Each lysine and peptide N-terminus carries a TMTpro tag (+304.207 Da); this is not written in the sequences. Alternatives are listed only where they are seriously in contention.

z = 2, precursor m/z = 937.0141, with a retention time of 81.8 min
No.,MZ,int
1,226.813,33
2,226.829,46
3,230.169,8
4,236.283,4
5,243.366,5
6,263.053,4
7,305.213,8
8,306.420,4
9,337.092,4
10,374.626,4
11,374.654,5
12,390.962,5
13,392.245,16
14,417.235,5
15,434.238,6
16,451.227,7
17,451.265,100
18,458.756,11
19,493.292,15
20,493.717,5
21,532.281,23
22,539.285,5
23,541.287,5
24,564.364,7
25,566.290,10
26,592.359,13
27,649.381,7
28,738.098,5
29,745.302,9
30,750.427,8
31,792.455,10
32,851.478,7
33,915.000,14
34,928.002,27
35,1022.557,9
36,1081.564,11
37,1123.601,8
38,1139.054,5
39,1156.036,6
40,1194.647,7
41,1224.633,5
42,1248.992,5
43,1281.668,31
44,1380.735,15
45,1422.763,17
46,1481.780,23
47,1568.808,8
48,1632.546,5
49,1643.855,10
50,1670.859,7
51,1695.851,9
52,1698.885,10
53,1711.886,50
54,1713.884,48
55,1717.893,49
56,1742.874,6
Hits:
1. STVGTTTEIIDYLR (99%)
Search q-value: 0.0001
From protein: UvrABC system protein A (uvrA, Q6MRC9)
Position in protein: 96-109
Precursor neutral mass: 1872.014 Da
Residues whose order the peaks leave open: T7-E8, Y12-L13
Identified fragments:
mz,ion
305.21,cleaved tag
392.25,b1
434.24,y3-17
451.27,y3
493.29,b2
564.36,a3
566.29,y4
592.36,b3
649.38,b4
750.43,b5
792.46,y6
851.48,b6
928.00,p-18^2
1022.56,y8
1081.56,b8
1123.60,y9
1194.65,b9
1224.63,y10
1281.67,y11
1380.74,y12
1422.76,b11
1481.78,y13
1698.89,b13

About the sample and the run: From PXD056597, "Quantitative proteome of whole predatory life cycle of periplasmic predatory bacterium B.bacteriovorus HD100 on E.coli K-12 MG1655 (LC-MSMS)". This sample is of Bdellovibrio bacteriovorus HD100 origin. The sample: strain: HD100 and K-12 MG1655; material: cell pellet; genotype: wild type; medium: Ca/HEPES buffer. Digestion of the proteins employed trypsin. Analysis was carried out on Orbitrap Fusion Lumos.